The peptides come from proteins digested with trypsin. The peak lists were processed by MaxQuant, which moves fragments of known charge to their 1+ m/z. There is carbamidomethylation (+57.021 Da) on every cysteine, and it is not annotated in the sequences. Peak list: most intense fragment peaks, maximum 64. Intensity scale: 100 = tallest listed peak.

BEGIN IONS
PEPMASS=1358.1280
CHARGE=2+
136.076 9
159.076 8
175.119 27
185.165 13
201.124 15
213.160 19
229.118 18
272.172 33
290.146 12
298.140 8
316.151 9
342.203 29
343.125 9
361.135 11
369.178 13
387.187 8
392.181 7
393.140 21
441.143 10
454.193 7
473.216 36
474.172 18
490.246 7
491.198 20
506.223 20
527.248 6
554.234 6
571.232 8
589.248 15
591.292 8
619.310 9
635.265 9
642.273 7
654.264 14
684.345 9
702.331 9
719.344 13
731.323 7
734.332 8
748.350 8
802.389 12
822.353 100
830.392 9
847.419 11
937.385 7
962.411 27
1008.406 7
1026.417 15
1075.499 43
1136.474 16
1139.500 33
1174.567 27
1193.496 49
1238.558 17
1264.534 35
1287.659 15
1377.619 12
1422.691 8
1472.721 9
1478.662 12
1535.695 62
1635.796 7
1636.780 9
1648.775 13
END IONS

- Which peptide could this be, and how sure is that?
  DISASDLANEYNALVLCM(+15.99)GATW(+31.99)PR, probability 90%

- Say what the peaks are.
  136.076 is Y immonium, 175.119 is y1, 201.124 is a2, 229.118 is b2, 272.172 is y2, 298.140 is b3-H2O, 316.151 is b3, 361.135 is internal SASD, 369.178 is b4-H2O, 387.187 is b4, 473.216 is y3-NH3, 490.246 is y3, 571.232 is b6-H2O, 589.248 is b6, 591.292 is y4, 702.331 is b7, 719.344 is y6, 802.389 is y7-CH4SO, 962.411 is y8-CH4SO, 1008.406 is y8-H2O, 1026.417 is y8, 1075.499 is y9-CH4SO, 1139.500 is y9, 1174.567 is y10-CH4SO, 1238.558 is y10, 1287.659 is y11-CH4SO, 1422.691 is y12, 1635.796 is y14-CH4SO

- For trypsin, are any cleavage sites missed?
  No missed cleavages.

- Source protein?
  glutamate synthase (NADH) (LOC118262156, A0A9R0EEA1, Spodoptera frugiperda), residues 1770 to 1793; number of other genes with the same peptide: 2.

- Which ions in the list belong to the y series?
  y1, y2, y3, y4, y6, y8, y9, y10 and y12.